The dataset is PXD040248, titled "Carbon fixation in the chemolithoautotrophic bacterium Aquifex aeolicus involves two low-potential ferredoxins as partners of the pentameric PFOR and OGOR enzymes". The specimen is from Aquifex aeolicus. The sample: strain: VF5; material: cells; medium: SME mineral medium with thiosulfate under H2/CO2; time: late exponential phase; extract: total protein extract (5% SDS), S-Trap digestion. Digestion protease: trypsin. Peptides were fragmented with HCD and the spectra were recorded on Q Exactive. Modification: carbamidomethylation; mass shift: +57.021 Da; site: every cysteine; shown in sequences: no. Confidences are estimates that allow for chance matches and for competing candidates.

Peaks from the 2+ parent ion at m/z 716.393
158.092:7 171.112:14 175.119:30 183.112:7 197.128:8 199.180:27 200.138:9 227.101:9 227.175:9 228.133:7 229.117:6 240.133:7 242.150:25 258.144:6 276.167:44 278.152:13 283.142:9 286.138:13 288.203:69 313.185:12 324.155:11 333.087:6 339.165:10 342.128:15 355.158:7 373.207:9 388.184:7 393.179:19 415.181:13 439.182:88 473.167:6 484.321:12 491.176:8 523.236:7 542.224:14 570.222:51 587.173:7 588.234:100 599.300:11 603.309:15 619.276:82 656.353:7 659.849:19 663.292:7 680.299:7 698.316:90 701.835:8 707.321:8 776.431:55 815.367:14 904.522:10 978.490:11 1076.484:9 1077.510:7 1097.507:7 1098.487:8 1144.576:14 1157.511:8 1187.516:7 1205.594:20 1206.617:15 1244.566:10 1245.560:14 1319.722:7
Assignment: ILGDEKPIYDIR (firm)
Mods: none
Elemental formula: C65H106N16O20
Theoretical neutral mass: 1430.7769 Da
Intensity explained: 26%
Protein: Oxaloacetate decarboxylase alpha chain (oadA, O67544)
Residues: 389-400
Observed mass: 1430.771 Da
Ions assigned:
288.203  y2
776.431  y6
175.119  y1
199.180  a2
1205.594  y10
659.849  y11^2
603.309  y10^2
1144.576  b10
286.138  internal LGD
415.181  internal LGDE
904.522  y7
227.175  b2
656.353  b6
158.092  y1-NH3